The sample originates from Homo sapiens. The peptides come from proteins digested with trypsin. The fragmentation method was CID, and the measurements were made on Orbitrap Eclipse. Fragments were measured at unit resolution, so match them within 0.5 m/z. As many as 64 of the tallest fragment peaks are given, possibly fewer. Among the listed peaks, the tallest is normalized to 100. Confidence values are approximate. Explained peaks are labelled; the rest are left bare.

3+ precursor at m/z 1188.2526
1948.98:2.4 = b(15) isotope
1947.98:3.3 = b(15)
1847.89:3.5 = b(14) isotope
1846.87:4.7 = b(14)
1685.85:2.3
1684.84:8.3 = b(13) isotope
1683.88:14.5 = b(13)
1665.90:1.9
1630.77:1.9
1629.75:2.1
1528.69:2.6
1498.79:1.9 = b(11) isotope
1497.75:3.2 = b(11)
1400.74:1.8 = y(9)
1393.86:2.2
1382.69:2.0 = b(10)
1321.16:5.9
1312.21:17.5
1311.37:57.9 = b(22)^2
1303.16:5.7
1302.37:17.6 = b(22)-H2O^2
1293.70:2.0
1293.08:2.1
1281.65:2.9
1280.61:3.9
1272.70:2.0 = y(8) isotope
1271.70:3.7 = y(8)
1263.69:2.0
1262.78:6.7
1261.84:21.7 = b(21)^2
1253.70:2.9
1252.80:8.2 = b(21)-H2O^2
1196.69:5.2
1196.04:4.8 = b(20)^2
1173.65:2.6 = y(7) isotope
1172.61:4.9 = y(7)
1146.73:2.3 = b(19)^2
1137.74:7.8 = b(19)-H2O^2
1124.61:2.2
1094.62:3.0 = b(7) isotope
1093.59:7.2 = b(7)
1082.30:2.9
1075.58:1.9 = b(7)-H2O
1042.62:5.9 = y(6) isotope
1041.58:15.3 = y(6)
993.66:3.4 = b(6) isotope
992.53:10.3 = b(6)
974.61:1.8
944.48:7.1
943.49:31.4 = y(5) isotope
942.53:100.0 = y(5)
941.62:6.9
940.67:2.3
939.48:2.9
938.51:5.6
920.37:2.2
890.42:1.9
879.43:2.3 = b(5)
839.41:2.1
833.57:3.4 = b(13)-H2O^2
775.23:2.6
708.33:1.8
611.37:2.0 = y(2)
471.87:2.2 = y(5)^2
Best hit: (tmtpro)-SQTEEITSTTDSVYTGGTEVMVPSFC(cam)K(tmtpro)
Estimated probability: 0.99
Other possibilities: none
Modified residues: a TMTpro tag on the N-terminus, carbamidomethylation on C26 and a TMTpro tag on K27
Molecular formula: C140[13C]14H246N32[15N]4O55S2
Precursor mass error: +0.2 ppm
Explained intensity: 77%
Bonds covered: 14 of 26
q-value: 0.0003
From protein: E3 SUMO-protein ligase RanBP2 (RANBP2, P49792)
Residues: 2766-2792
Taxon: Homo sapiens
Measured neutral mass: 3561.736 Da
Order taken from the database: S1-E5, S8-T10, S12-V13, G16-T18, P23-F25, C26-K27